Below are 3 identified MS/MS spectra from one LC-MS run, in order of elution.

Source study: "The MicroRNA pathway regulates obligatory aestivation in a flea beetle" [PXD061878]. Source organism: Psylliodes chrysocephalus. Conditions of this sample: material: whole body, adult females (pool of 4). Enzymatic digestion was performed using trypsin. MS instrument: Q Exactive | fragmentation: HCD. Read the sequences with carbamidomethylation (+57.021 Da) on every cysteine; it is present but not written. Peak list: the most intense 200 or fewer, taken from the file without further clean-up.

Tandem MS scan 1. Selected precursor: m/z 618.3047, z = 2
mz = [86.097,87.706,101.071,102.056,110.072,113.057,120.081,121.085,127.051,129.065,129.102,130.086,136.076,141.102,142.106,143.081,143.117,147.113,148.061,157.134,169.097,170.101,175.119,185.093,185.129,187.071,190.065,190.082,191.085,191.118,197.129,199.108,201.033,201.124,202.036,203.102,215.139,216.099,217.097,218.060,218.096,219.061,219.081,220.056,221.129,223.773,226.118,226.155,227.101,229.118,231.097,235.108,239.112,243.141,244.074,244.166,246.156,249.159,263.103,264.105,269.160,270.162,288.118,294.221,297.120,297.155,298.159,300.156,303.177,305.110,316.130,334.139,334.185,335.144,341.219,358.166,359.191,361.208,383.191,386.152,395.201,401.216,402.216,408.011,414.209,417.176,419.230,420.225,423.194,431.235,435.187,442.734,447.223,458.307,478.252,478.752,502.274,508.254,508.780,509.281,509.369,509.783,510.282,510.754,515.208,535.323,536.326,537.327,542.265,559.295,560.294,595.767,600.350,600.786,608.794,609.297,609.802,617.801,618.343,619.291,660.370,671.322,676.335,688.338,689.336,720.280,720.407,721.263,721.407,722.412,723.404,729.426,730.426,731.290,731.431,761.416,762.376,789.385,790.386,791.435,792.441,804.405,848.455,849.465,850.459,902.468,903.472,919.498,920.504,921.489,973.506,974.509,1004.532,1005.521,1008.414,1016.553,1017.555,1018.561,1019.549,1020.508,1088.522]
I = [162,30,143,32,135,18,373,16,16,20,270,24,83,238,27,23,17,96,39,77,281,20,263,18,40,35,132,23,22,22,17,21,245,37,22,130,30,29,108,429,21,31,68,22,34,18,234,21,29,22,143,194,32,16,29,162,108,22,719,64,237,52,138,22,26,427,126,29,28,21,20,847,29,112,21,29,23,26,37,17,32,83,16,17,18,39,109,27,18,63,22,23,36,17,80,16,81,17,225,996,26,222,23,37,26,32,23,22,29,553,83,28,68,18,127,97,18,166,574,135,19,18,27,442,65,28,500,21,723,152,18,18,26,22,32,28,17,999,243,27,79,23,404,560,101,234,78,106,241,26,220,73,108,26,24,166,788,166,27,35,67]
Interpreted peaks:
175.12 y1 +R
720.41 y6
791.44 y7 +A
848.46 y8 +G
919.50 y9 +A
1016.55 y10 +P
508.78 y10^2+
218.06 b2 +GC
386.15 b4 +PA
420.23 y3-NH3
902.47 y9-NH3
190.07 a2
608.79 precursor-NH3^2+
136.08 Imm-Y
219.06 b2 isotope
509.28 y10^2+ isotope
509.78 y10^2+ 2nd isotope
510.28 y10^2+ 3rd isotope
609.30 precursor-NH3^2+ isotope
609.80 precursor-NH3^2+ 2nd isotope
721.41 y6 isotope
722.41 y6 2nd isotope
792.44 y7 isotope
849.47 y8 isotope
903.47 y9-NH3 isotope
920.50 y9 isotope
1017.56 y10 isotope
1018.56 y10 2nd isotope
Putative IDs:
1. GCPAGAPSVYVR picked at isotope +2 (confidence 0.90)

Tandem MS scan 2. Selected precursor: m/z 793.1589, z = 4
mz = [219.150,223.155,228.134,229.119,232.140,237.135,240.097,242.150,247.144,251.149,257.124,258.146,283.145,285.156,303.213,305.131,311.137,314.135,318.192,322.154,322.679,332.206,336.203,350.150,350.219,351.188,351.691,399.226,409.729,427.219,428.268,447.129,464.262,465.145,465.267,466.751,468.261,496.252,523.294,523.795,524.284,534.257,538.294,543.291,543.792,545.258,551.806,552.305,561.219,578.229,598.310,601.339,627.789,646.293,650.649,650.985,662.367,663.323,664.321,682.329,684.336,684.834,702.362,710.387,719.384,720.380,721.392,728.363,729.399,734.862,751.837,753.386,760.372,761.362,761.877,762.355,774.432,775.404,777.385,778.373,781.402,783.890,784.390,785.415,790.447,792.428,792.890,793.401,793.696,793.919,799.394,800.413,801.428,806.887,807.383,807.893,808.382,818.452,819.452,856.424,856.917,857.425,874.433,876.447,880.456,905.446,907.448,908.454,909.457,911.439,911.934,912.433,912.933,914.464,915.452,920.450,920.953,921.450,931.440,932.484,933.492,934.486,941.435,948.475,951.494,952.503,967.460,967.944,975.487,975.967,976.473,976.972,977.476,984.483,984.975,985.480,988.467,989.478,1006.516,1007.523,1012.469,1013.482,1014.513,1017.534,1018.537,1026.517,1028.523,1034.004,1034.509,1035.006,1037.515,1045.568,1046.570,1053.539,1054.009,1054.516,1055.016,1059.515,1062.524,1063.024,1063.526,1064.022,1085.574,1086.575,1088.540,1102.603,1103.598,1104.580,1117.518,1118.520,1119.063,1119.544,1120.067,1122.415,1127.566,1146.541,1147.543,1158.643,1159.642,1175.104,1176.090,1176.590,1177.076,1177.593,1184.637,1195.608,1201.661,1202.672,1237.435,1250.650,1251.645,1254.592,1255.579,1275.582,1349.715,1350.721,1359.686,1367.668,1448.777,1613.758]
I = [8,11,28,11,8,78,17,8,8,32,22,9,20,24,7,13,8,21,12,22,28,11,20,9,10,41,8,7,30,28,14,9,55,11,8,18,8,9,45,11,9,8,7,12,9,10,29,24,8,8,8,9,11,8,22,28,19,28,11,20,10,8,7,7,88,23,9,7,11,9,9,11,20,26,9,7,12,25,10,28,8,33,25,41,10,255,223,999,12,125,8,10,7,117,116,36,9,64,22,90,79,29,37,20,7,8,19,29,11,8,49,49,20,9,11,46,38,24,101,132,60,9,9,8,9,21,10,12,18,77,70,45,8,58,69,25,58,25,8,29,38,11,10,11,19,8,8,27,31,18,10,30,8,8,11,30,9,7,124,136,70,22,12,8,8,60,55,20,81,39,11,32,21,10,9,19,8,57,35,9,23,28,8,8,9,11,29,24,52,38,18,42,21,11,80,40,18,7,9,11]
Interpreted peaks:
663.32 y5
931.44 y8 +GPN
1117.52 y9 +W
1254.59 y10 +H
627.79 y10^2+
1367.67 y11 +L
684.34 y11^2+
734.86 y12^2+ +T
778.37 y13^2+ +S
806.89 y14^2+ +G
856.42 y15^2+ +V
920.45 y16^2+ +Q
984.48 y17^2+ +Q
1034.00 y18^2+ +V
1062.52 y19^2+ +G
1119.06 y20^2+ +I
1176.09 y21^2+ +N
251.15 b2 +HL
350.22 b3 +V
464.26 b4 +N
662.37 b6 +PT
719.38 b7 +G
818.45 b8 +V
409.73 b8^2+
932.48 b9 +N
466.75 b9^2+
1045.57 b10 +I
523.29 b10^2+
1102.60 b11 +G
551.81 b11^2+
1201.66 b12 +V
601.34 b12^2+
729.40 b14^2+ +QQ
646.29 y5-NH3
911.44 y16-H2O^2+
911.93 y16-NH3^2+
975.49 y17-H2O^2+
975.97 y17-NH3^2+
1054.01 y19-NH3^2+
332.21 b3-H2O
322.68 b6-H2O^2+
702.36 b7-NH3
351.19 b7-H2O^2+
801.43 b8-NH3
1085.57 b11-NH3
543.29 b11-NH3^2+
1184.64 b12-NH3
223.16 a2
228.13 internal NI
257.12 internal QQ
258.15 internal TGV
285.16 internal NIG
351.69 b7-H2O^2+ isotope
465.27 b4 isotope
523.80 b10^2+ isotope
543.79 b11-NH3^2+ isotope
552.31 b11^2+ isotope
664.32 y5 isotope
684.83 y11^2+ isotope
720.38 b7 isotope
807.38 y14^2+ isotope
819.45 b8 isotope
912.43 y16-NH3^2+ isotope
912.93 y16-NH3^2+ 2nd isotope
920.95 y16^2+ isotope
921.45 y16^2+ 2nd isotope
933.49 b9 isotope
976.47 y17-NH3^2+ isotope
976.97 y17-NH3^2+ 2nd isotope
977.48 y17-NH3^2+ 3rd isotope
1034.51 y18^2+ isotope
1035.01 y18^2+ 2nd isotope
1046.57 b10 isotope
1054.52 y19-NH3^2+ isotope
1055.02 y19-NH3^2+ 2nd isotope
1063.02 y19^2+ isotope
1063.53 y19^2+ 2nd isotope
1064.02 y19^2+ 3rd isotope
1086.58 b11-NH3 isotope
1103.60 b11 isotope
1118.52 y9 isotope
1176.59 y21^2+ isotope
1202.67 b12 isotope
Putative IDs:
1. HLVNPTGVNIGVQQVGSTLHWGPNPNYNR picked at isotope +1 (confidence 0.99)

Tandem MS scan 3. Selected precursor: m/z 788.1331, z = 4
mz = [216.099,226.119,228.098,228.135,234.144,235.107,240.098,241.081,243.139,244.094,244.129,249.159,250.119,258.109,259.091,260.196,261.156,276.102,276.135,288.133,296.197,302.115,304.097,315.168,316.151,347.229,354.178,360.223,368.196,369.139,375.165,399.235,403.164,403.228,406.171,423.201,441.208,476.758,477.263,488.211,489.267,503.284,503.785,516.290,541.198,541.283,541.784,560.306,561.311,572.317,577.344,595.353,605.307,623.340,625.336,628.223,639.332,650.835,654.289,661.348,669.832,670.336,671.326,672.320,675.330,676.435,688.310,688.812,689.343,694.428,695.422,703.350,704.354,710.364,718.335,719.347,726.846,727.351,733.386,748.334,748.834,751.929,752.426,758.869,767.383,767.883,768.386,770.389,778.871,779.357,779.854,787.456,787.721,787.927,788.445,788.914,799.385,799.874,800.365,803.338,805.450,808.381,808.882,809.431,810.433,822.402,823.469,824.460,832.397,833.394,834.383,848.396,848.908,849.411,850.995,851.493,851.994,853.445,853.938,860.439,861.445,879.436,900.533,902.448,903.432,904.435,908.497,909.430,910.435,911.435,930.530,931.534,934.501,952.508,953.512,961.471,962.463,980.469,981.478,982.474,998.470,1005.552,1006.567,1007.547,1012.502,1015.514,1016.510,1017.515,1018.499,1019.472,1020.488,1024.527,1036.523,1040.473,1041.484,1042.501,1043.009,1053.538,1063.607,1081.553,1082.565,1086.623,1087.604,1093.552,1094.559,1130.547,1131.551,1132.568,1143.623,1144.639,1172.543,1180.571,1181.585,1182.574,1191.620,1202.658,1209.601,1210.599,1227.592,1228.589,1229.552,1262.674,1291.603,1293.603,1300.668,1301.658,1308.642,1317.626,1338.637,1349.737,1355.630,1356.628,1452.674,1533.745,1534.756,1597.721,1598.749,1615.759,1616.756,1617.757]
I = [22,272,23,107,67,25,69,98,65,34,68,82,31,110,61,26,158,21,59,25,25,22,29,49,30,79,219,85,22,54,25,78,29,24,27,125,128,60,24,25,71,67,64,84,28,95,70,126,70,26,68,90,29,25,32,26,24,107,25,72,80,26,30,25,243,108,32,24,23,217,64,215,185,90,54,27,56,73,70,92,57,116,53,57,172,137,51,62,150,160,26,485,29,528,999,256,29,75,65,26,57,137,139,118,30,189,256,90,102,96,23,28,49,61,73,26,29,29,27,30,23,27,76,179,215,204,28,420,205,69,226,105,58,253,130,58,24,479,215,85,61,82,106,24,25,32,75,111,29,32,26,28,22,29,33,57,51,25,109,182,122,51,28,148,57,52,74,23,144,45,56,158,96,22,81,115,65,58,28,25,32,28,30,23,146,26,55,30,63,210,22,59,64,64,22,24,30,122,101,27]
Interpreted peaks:
261.16 y2 +NK
360.22 y3 +V
489.27 y4 +E
560.31 y5 +A
675.33 y6 +D
822.40 y7 +F
909.43 y8 +S
980.47 y9 +A
1093.55 y10 +L
1180.57 y11 +S
1308.64 y12 +Q
1533.75 y14 +PQ
767.38 y14^2+
848.91 y15^2+ +Y
727.35 y25^4+
399.24 b3 +EIR
595.35 b5 +PV
694.43 b6 +V
823.47 b7 +E
952.51 b8 +E
476.76 b8^2+
1081.55 b9 +E
541.28 b9^2+
1209.60 b10 +Q
605.31 b10^2+
1338.64 b11 +E
669.83 b11^2+
1452.67 b12 +N
726.85 b12^2+
1615.76 b13 +Y
808.38 b13^2+
244.13 y2-NH3
1291.60 y12-NH3
758.87 y14-NH3^2+
577.34 b5-H2O
805.45 b7-H2O
403.23 b7-H2O^2+
934.50 b8-H2O
1191.62 b10-H2O
718.34 b12-NH3^2+
1597.72 b13-H2O
1598.75 b13-NH3
799.39 b13-H2O^2+
799.87 b13-NH3^2+
848.40 b14-NH3^2+
1019.47 b17-H2O^2+
216.10 internal QS
226.12 internal PQ
235.11 internal SF
240.10 internal EQ-H2O
241.08 internal EE-H2O
244.09 internal EN
258.11 internal EQ
259.09 internal EE
296.20 internal PVV
354.18 internal PQQ
375.17 internal NYP
441.21 internal PQQS
477.26 b8^2+ isotope
541.78 b9^2+ isotope
561.31 y5 isotope
670.34 b11^2+ isotope
767.88 y14^2+ isotope
768.39 y14^2+ 2nd isotope
808.88 b13^2+ isotope
849.41 y15^2+ isotope
910.44 y8 isotope
911.44 y8 2nd isotope
953.51 b8 isotope
981.48 y9 isotope
982.47 y9 2nd isotope
1082.57 b9 isotope
1094.56 y10 isotope
1210.60 b10 isotope
1534.76 y14 isotope
1616.76 b13 isotope
1617.76 b13 2nd isotope
Putative IDs:
1. EIRPVVEEEQENYPQQSLASFDAEVNK picked at isotope +1 (confidence 0.99)